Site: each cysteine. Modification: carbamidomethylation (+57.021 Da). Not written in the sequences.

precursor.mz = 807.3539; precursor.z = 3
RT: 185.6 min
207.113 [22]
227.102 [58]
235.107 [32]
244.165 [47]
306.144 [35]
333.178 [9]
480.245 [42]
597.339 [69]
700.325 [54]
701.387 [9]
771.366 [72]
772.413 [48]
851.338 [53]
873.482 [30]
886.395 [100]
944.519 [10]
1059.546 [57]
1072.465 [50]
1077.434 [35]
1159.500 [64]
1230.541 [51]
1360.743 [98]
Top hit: AYAAEQGCPELASWDAGYFGEK [0.99]
Formula: C108H150N26O36S | Theoretical neutral mass: 2419.0427 Da | Precursor error: -1.2 ppm | Explained intensity: 65% | From protein: oligopeptidase A (prlC, Q88RN3) | Protein positions: 321-342 | Observed mass: 2419.040 Da
Marked peaks: y8 (886.395), y7 (771.366), y10 (1159.500), int PE (227.102), y6 (700.325), b8 (851.338), y11 (1230.541), y9 (1072.465), y4 (480.245), b10 (1077.434), b3 (306.144), b2 (235.107), a2 (207.113), y3 (333.178)
Likely interfering peptide: LVETLDAYIPEPVR, 2+, precursor 807.94. Ions: y5 (597.339), y7 (873.482), y8 (944.519), y9 (1059.546)

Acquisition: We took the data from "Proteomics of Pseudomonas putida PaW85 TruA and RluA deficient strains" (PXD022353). The sample was obtained from Pseudomonas putida KT2440. Sample conditions: strain: PaW85 (KT2440 isogenic); material: whole cells; genotype: rluA deletion; medium: M9 glucose + casamino acids; time: mid-log phase. Enzyme used for proteolysis: trypsin. Mass spectrometer: LTQ Orbitrap XL.